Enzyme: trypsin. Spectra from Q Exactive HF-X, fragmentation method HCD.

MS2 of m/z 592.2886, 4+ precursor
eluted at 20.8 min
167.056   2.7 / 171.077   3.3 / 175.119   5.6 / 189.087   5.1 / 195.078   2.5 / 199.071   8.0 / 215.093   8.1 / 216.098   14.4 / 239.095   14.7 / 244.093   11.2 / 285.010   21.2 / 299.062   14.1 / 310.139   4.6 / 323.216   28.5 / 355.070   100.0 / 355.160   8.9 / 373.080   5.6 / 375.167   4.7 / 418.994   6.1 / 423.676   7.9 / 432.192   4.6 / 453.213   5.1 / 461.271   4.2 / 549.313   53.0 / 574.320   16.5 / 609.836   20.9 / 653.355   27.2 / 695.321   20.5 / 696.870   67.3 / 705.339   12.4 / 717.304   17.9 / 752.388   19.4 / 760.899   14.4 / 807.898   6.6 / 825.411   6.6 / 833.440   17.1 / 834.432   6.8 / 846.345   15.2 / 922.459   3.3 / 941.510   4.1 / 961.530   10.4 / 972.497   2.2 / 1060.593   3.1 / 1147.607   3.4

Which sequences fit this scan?
1. NEKSEEEQSSASVKKDETNVK - near certain

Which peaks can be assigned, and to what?
461.271 (y4), 705.339 (y6), 833.440 (y7), 961.530 (y8), 1060.593 (y9), 574.320 (y10 2+), 609.836 (y11 2+), 653.355 (y12 2+), 696.870 (y13 2+), 760.899 (y14 2+), 825.411 (y15 2+), 244.093 (b2), 717.304 (b6), 846.345 (b7), 423.676 (b7 2+), 752.388 (y14-NH3 2+), 355.160 (b3-NH3), 216.098 (a2)